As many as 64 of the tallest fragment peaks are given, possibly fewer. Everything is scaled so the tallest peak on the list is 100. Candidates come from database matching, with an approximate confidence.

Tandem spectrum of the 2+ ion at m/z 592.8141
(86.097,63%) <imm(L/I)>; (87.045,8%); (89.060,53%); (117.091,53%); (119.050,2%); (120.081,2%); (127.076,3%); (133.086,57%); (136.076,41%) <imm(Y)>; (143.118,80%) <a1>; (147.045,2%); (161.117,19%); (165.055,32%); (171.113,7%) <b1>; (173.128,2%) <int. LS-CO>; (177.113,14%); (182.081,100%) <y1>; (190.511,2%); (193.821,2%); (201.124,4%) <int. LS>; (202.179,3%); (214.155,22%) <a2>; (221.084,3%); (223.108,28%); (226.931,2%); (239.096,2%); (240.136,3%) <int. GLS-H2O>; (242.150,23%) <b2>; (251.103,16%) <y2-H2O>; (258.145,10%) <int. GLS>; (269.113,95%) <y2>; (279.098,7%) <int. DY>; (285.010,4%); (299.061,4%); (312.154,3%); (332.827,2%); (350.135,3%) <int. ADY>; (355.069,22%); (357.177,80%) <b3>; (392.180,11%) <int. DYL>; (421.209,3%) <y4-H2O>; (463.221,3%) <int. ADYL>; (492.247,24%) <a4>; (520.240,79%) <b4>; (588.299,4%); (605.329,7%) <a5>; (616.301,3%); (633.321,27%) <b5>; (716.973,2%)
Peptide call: [Carbamidomethyl]-LADYLIGLSY 0.90
Molecular formula: C56H85N11O17 | Error: +1.0 ppm

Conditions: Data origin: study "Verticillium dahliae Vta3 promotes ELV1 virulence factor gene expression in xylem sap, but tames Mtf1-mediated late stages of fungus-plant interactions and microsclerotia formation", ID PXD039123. The sample was sourced from Verticillium dahliae JR2. The sample: strain: JR2; material: mycelium; medium: potato dextrose medium; time: 5 days growth; extract: GFP-Trap pull-down eluate. The protease used was trypsin. The mass spectrometer used for acquisition was Q Exactive HF. Note that fragments of known charge are reported as if singly charged.